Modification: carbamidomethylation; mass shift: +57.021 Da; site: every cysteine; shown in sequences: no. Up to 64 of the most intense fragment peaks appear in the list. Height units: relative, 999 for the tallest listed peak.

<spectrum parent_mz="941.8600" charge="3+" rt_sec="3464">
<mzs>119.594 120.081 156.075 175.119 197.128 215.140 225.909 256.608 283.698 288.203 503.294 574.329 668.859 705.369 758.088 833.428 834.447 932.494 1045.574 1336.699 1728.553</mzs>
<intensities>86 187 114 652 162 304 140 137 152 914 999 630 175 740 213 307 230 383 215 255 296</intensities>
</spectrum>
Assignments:
y1 +R	175.119
y2 +L	288.203
y4 +SQ	503.294
y5 +A	574.329
y6 +M	705.369
y7 +Q	833.428
y8 +V	932.494
y9 +L	1045.574
b12++	668.859
internal PV	197.128
internal LT	215.140
Proposed peptides:
1. SILTQPHLYSPVLISQLVQMASQLR picked at isotope +1 (90%)
Modified residues: none
Chemical formula: C127H212N34O36S
Calculated monoisotopic mass: 2821.5524 Da
Intensity explained: 75%
Species: Homo sapiens
Measured neutral mass: 2822.558 Da (M+1 peak)

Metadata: This sample is of Homo sapiens origin. Digestion of the proteins employed trypsin. Method used for fragmentation: HCD.